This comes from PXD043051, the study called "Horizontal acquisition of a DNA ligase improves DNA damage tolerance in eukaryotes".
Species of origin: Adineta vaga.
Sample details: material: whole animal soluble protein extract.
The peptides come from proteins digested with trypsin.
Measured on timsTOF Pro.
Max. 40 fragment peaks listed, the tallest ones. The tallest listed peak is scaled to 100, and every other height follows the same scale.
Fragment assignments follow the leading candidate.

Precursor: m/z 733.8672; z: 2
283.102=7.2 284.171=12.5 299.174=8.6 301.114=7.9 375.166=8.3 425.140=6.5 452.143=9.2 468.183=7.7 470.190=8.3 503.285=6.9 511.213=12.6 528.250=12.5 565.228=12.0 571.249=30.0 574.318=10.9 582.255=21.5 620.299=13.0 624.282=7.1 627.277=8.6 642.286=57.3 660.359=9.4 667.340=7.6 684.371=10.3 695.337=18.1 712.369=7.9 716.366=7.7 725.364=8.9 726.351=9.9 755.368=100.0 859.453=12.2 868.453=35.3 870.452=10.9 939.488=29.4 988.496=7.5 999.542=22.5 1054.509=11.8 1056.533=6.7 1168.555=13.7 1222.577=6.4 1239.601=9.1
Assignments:
mz,ion
284.171,y2 +HK
571.249,y5 +GDD
642.286,y6 +A
755.368,y7 +L
868.453,y8 +I
939.488,y9 +A
1054.509,y10 +D
1168.555,y11 +N
1239.601,y12 +A
620.299,y12++
299.174,b3 +LNA
528.250,b5 +ND
712.369,b7 +AI
624.282,y6-H2O
1222.577,y12-NH3
511.213,b5-NH3
582.255,b6-NH3
695.337,b7-NH3
684.371,a7
725.364,precursor-NH3++
301.114,internal AND
425.140,internal GDDH
Call: LNANDAILAGDDHK
P(correct): 0.99
Modifications: none; Elemental formula: C61H99N19O23; Theoretical neutral mass: 1465.7161 Da; Mass error: +2.5 ppm; Matched intensity: 72%; Order not fixed by the main ion series: L1-N2, G10-D12, H13-K14